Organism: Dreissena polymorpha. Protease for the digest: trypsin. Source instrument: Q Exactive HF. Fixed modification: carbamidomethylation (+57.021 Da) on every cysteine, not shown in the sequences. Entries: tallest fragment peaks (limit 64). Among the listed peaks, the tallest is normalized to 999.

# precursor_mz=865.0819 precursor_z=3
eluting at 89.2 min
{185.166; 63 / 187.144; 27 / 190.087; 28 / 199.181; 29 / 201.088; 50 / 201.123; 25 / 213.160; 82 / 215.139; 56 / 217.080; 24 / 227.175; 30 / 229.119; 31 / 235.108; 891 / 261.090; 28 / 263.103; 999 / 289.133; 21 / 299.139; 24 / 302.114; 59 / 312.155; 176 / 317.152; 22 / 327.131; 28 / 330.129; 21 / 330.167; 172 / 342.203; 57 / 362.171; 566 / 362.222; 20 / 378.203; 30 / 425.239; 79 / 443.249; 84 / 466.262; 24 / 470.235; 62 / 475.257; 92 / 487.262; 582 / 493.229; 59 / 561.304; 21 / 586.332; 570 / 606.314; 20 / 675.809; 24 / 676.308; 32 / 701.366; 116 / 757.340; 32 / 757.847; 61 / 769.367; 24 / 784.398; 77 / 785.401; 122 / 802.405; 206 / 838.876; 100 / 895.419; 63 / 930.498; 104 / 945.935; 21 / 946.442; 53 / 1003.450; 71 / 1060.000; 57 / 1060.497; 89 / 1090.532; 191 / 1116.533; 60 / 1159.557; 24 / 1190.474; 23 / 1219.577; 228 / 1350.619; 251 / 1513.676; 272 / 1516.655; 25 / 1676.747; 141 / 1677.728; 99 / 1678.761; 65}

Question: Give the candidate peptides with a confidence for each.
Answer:
1) DFVLLDTLYYMECKTDVPNTR | 99%

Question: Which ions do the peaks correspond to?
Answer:
- y4, 487.262
- y5, 586.332
- y6, 701.366
- y7, 802.405
- y8, 930.498
- y9, 1090.532
- y10, 1219.577
- y11, 1350.619
- y11^2+, 675.809
- y12, 1513.676
- y12^2+, 757.340
- y13, 1676.747
- y13^2+, 838.876
- y14^2+, 895.419
- y15^2+, 945.935
- y16^2+, 1003.450
- y17^2+, 1060.000
- y18^2+, 1116.533
- b2, 263.103
- b3, 362.171
- b4, 475.257
- b19^2+, 1159.557
- y4-NH3, 470.235
- y7-H2O, 784.398
- a2, 235.108
- int. VL-CO, 185.166
- int. TL-CO, 187.144
- int. LL-CO, 199.181
- int. LD-CO, 201.123
- int. VL, 213.160
- int. TL, 215.139
- int. DT, 217.080
- int. LL, 227.175
- int. LD, 229.119
- int. ME, 261.090
- int. CK, 289.133
- int. YY-CO, 299.139
- int. DVP, 312.155
- int. YY, 327.131
- int. LDT, 330.167
- int. LLD, 342.203
- int. TLY, 378.203
- int. LLDT, 443.249
- int. DTLY, 493.229
- y11^2+ isotope, 676.308
- y17^2+ isotope, 1060.497

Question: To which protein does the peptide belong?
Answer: Sushi domain-containing protein (DPMN_097650, A0A9D4R6J9), residues 213 to 233 (shared; other genes: 1).

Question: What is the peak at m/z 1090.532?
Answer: At m/z 1090.532 the ion is y9, which denotes the last 9 residues (CKTDVPNTR), charge 1+.

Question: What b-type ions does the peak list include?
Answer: b2, b3, b4 and b19.